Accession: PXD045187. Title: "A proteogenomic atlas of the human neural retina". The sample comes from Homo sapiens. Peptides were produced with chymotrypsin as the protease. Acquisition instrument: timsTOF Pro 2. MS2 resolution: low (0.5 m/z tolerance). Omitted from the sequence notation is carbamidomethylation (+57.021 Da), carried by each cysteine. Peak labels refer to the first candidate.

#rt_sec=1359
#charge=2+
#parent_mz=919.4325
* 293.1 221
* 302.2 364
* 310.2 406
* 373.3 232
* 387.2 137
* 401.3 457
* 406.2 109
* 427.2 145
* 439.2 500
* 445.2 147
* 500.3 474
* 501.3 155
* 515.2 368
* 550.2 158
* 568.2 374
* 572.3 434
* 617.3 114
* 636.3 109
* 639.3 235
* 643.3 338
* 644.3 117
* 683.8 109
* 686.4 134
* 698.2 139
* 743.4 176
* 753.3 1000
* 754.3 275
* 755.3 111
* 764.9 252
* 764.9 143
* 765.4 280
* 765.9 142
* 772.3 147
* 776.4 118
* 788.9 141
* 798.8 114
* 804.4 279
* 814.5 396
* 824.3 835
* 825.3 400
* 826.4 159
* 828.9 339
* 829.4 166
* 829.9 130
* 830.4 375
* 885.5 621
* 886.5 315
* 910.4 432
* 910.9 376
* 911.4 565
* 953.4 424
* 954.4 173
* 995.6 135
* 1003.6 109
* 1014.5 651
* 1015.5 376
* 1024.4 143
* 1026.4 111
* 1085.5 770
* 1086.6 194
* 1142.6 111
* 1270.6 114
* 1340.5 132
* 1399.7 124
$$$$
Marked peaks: 310.2 = y2+ +QY, 439.2 = y3+ +E, 568.2 = y4+ +E, 639.3 = y5+ +A, 753.3 = y7+ +GG, 824.3 = y8+ +A, 953.4 = y9+ +E, 1024.4 = y10+ +A, 804.4 = y16++, 302.2 = b3+ +VMA, 401.3 = b4+ +V, 500.3 = b5+ +V, 743.4 = b7+ +DK, 814.5 = b8+ +A, 885.5 = b9+ +A, 1014.5 = b10+ +E, 1085.5 = b11+ +A, 1142.6 = b12+ +G, 1270.6 = b14+ +GA, 1399.7 = b15+ +E, 764.9 = b16++ +E, 828.9 = b17++ +Q, 293.1 = y2-NH3+, 550.2 = y4-H2O+, 373.3 = a4+, 910.4 = parent-H2O++, 501.3 = b5+ M+1, 754.3 = y7+ M+1, 825.3 = y8+ M+1, 886.5 = b9+ M+1, 954.4 = y9+ M+1, 1015.5 = b10+ M+1, 1086.6 = b11+ M+1
Best candidate: VMAVVDKAAEAGGAEEQY (firm, 99%)
PTMs: none
Calculated mass: 1836.8564 Da
Precursor mass error: -3.2 ppm
Protein: Microtubule-associated protein 1B (MAP1B, P46821)
Neutral mass: 1836.850 Da